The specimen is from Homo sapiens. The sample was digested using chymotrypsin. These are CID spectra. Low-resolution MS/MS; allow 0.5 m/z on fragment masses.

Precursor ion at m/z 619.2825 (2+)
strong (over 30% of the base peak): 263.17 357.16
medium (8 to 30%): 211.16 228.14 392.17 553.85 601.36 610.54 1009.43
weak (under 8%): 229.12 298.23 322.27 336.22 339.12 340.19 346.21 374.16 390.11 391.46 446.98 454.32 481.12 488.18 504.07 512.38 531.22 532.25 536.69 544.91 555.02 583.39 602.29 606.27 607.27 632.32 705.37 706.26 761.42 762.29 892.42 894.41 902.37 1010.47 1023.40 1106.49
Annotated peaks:
  632.32 y5
  761.42 y6 +E
  892.42 y7 +M
  446.98 y7²⁺
  1023.40 y8 +M
  512.38 y8²⁺
  346.21 b3 +DVM
  606.27 b5 +ME
  1106.49 b9
  553.85 b9²⁺
  610.54 p-H2O²⁺
  607.27 b5 iso1
  762.29 y6 iso1
Top hit: DVMMETENRL, confident, 99%
Mods: none
Elemental formula: C49H84N14O19S2
Precursor error: +2.1 ppm
Share of listed intensity explained: 20%
Cleavages seen: 5 of 9
Neutral mass: 1236.550 Da
Stretches of unproven order: D1-V2, T6-R9